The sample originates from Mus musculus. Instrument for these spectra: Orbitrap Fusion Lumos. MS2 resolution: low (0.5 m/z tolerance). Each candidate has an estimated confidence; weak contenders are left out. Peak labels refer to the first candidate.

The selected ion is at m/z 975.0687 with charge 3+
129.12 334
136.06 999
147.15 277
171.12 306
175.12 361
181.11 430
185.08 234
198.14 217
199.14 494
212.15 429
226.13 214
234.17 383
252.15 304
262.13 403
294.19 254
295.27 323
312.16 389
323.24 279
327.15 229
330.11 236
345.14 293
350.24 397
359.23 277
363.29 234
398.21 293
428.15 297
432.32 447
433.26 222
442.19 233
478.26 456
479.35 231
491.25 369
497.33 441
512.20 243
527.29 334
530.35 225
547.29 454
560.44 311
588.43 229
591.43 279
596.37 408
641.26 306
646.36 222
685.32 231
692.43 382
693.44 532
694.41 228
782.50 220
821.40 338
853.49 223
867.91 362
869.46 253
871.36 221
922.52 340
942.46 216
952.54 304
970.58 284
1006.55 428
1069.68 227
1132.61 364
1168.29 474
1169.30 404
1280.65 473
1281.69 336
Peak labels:
147.15  y1 +K
234.17  y2 +S
363.29  y3 +E
478.26  y4 +D
591.43  y5 +I
692.43  y6 +T
821.40  y7 +E
922.52  y8 +T
1069.68  y9 +F
1280.65  y11 +PN
129.12  b2 +GA
345.14  y3-H2O
327.15  b4-H3PO4
398.21  b5-H3PO4
527.29  b6-H3PO4
685.32  b8-H3PO4
952.54  b19-H3PO4(2+)
1281.69  y11 13C
Top hit: GAES(+79.97)AESADAAIM(+15.99)NNDPNFTETIDESK
P(correct): 70%
Lower-ranked matches: GAESAES(+79.97)ADAAIM(+15.99)NNDPNFTETIDESK [30%]
The doubt is over which residue is modified.
Measured neutral mass: 2922.184 Da